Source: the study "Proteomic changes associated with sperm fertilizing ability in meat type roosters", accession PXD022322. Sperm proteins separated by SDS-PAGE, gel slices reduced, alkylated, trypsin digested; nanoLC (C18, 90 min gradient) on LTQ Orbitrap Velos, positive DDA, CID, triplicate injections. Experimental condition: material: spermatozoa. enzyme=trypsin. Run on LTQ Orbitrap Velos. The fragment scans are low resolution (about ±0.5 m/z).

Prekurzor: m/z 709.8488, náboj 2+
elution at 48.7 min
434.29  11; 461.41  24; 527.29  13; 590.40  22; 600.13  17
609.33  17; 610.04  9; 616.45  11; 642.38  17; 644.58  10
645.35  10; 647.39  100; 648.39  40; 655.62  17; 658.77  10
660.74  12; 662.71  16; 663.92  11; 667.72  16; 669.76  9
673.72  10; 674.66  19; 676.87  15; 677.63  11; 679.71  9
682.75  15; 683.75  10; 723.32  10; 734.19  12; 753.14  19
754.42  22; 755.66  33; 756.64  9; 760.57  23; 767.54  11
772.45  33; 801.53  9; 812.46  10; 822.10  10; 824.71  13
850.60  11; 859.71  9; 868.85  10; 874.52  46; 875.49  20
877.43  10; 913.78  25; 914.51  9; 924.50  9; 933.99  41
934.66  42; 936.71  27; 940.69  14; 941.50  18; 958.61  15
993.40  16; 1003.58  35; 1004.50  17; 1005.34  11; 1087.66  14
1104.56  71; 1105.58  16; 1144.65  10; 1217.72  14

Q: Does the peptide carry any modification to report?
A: No, there is none to report.

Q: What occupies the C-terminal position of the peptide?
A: The residue is lysine (K).

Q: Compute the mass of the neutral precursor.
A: It is 1417.683 Da, since (m/z − 1.00728) × 2 gives that value.

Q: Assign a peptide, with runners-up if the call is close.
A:
1) SNITENIGEWQK | 99%

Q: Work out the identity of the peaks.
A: y3 = 461.41, y4 = 590.40, y5 = 647.39, y6 = 760.57, y7 = 874.52, y8 = 1003.58, y9 = 1104.56, y10 = 1217.72, b7 = 772.45, b9 = 958.61, b10 = 1144.65, b5-18 = 527.29, b6-17 = 642.38, b7-18 = 754.42, b8-17 = 812.46, b9-17 = 941.50, y5 iso1 = 648.39, y7 iso1 = 875.49, y8 iso1 = 1004.50, y9 iso1 = 1105.58